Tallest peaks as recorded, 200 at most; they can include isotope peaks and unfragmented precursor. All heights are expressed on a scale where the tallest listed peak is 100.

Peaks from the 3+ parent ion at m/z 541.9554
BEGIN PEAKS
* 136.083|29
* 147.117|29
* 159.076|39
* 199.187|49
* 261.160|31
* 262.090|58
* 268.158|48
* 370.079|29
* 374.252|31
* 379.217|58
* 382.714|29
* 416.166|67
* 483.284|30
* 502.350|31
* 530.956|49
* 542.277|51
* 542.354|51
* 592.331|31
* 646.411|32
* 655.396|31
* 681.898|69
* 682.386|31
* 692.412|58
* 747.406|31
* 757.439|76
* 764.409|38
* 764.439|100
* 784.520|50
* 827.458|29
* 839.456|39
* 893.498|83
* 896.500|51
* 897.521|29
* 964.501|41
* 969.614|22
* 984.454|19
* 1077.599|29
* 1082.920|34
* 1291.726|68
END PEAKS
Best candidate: NM(ox)ATLLAEFDKINK, probability 0.99
Formula: C71H118N18O23S | Error: +6.5 ppm | Explained intensity: 43% | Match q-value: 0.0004 | Neutral mass: 1622.844 Da | Residues the ladder does not order: N1-M2, T4-L5, F9-D10
Fragment assignments:
y1	147.12
y2	261.16
y3	374.25
y4	502.35
y6	764.44
y6^2	382.71
y7	893.50
y8	964.50
y9	1077.60
y11	1291.73
y12^2	681.90
b2	262.09
b12^2	682.39
y6-NH3	747.41
b4-H2O	416.17

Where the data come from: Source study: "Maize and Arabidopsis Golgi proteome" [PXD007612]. Species in the dataset: Arabidopsis thaliana and Zea mays. Sucrose-gradient flotation centrifugation of membranes, optional free-flow electrophoresis fractionation, acetone precipitation, overnight trypsin digestion; nanoLC on C18 ChromXP trap and analytical columns (120 min) coupled to a TripleTOF 5600 plus. Digested with trypsin. Instrument = TripleTOF 5600.